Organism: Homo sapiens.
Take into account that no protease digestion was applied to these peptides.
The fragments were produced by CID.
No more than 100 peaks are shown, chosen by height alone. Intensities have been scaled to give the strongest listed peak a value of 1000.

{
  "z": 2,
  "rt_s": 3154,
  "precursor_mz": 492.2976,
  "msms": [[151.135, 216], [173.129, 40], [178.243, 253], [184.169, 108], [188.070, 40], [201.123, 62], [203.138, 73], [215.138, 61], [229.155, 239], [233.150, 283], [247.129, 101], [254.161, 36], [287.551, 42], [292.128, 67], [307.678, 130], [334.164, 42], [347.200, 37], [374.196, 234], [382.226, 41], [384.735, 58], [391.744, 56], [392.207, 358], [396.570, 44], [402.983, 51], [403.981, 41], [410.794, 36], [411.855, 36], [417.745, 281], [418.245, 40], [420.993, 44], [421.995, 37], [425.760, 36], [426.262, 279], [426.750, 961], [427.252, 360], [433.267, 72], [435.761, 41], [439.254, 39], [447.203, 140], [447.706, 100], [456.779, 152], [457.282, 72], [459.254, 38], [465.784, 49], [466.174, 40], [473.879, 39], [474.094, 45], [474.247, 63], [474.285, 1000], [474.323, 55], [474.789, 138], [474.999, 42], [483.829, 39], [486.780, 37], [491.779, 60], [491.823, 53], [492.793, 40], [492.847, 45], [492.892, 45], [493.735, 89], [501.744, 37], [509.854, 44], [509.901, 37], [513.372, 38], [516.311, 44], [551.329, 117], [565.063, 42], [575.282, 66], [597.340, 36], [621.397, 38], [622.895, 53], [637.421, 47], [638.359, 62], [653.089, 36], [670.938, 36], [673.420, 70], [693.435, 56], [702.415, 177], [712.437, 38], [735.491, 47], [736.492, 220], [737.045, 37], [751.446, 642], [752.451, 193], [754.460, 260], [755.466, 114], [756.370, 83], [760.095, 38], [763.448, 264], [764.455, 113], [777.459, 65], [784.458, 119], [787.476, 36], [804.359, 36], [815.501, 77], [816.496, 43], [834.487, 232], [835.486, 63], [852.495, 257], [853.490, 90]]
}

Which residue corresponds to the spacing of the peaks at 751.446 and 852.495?
For a gap of 101.049, the match is threonine (T), with residue mass 101.048.

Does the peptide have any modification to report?
The answer is no.

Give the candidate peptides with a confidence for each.
RPPSISITL
P(correct): 98%
Also possible: nothing close

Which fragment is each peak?
* 215.138 = y2-H2O
* 233.150 = y2
* 254.161 = b2
* 417.745 = b8-H2O²⁺
* 418.245 = b8-H2O²⁺ iso1
* 426.750 = b8²⁺
* 427.252 = b8²⁺ iso1
* 433.267 = y4
* 551.329 = b5
* 638.359 = b6
* 751.446 = b7
* 752.451 = b7 iso1
* 834.487 = b8-H2O
* 835.486 = b8-H2O iso1
* 852.495 = b8
* 853.490 = b8 iso1

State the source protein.
Hyccin (HYCC1, Q9BYI3), residues 510 to 518.